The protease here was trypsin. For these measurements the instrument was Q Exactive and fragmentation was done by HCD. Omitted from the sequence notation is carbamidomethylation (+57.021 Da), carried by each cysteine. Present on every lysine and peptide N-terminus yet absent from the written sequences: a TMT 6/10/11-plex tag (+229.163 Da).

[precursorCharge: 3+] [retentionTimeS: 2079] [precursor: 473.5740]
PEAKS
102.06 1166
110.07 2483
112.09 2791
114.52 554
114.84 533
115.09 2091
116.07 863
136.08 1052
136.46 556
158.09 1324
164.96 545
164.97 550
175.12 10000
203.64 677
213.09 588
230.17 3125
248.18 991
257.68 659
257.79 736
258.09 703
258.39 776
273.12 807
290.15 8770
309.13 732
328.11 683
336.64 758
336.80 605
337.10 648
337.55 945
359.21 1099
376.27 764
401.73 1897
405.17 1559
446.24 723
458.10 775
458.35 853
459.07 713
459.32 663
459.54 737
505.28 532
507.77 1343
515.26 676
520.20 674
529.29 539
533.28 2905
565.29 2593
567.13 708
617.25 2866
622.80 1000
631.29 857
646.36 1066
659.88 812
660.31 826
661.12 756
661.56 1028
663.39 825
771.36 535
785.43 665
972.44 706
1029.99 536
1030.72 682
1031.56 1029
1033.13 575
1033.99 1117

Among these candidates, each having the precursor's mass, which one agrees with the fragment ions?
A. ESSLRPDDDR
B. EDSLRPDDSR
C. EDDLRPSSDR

The answer is A.

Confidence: very strong
Peak identities: 102.06 [E immonium]; 112.09 [R-NH3 immonium]; 158.09 [y1-NH3]; 175.12 [y1]; 213.09 [int(PD)]; 230.17 [tag ion]; 273.12 [y2-NH3]; 290.15 [y2]; 309.13 [y5++]; 328.11 [int(PDD)]; 359.21 [b1]; 401.73 [b5++]; 405.17 [y3]; 446.24 [b2]; 505.28 [a3]; 507.77 [b7++]; 515.26 [b3-H2O]; 520.20 [y4]; 533.28 [b3]; 565.29 [b8++]; 617.25 [y5]; 622.80 [b9++]; 646.36 [b4]; 785.43 [b5-NH3]